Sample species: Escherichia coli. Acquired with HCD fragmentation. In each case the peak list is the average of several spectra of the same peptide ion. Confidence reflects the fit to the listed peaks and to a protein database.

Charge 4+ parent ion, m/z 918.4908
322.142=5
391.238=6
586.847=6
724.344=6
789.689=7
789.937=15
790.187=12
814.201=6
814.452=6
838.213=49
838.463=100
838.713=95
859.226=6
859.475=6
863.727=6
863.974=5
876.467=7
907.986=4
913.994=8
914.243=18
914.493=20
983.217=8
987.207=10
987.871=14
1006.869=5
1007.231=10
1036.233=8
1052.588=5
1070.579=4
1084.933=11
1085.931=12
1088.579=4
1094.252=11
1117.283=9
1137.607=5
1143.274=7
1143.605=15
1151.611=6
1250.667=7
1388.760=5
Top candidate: YGTPPHAGLAFGLDRLTMLLTGTDNIRDVIAFPK
How sure: 90%
Monoisotopic mass: 3669.9341 Da | Backbone bonds with an ion: 9 of 33 | Organism: Escherichia coli | Order not fixed by the main ion series: Y1-T3, H6-A7, G8-G22, T23-D24, N25-I30, P33-K34
Interpreted peaks: 838.463 (y31^4 iso1), 838.713 (y31^4 iso2), 838.213 (y31^4), 914.493 (prec-17^4 iso1), 914.243 (prec-17^4), 1143.605 (b32^3 iso1), 1084.933 (y30^3), 1094.252 (b31^3), 1117.283 (y31^3), 913.994 (prec-18^4), 983.217 (y27^3), 1143.274 (b32^3), 391.238 (y3), 586.847 (y10^2), 724.344 (b7), 322.142 (b3), 1052.588 (y29^3), 1388.760 (y12), 1070.579 (b30^3)